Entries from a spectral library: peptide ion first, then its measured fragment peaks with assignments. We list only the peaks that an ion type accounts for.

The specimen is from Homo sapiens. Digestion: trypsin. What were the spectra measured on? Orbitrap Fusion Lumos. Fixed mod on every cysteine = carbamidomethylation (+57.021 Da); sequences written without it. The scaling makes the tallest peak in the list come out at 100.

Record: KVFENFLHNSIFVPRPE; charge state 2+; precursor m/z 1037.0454
227.102 22 y(2)-18
486.265 66 b(4)-18
498.265 80 y(4)
521.279 19 y(9)-17^2
597.333 19 y(5)
744.396 35 y(6)
878.456 22 b(7)
944.518 24 y(8)
1028.523 24 precursor-17^2
1058.553 76 y(9)
1195.607 100 y(10)
1308.695 50 y(11)
1569.792 34 y(13)
1575.817 23 b(13)
Est. probability: 0.99

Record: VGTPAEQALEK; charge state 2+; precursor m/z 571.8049
129.102 16 a(2)
130.086 7 y(1)-17
141.101 6 int PA-28
147.112 25 y(1)
157.096 16 b(2)
159.076 8 int GT
169.097 7 int PA
240.133 4 b(3)-18
258.144 24 b(3)
276.156 7 y(2)
298.140 5 int PAE
389.240 5 y(3)
426.199 6 int PAEQ
434.232 3 y(8)-18^2
443.237 99 y(8)^2
460.277 9 y(4)
484.756 42 y(9)-18^2
493.761 9 y(9)^2
497.236 9 int PAEQA
513.266 23 y(10)-18^2
562.802 10 precursor-18^2
588.333 10 y(5)
610.322 6 int PAEQAL
699.367 4 y(6)-18
717.377 30 y(6)
788.415 43 y(7)
885.467 100 y(8)
986.525 3 y(9)
1043.536 17 y(10)
Est. probability: 0.99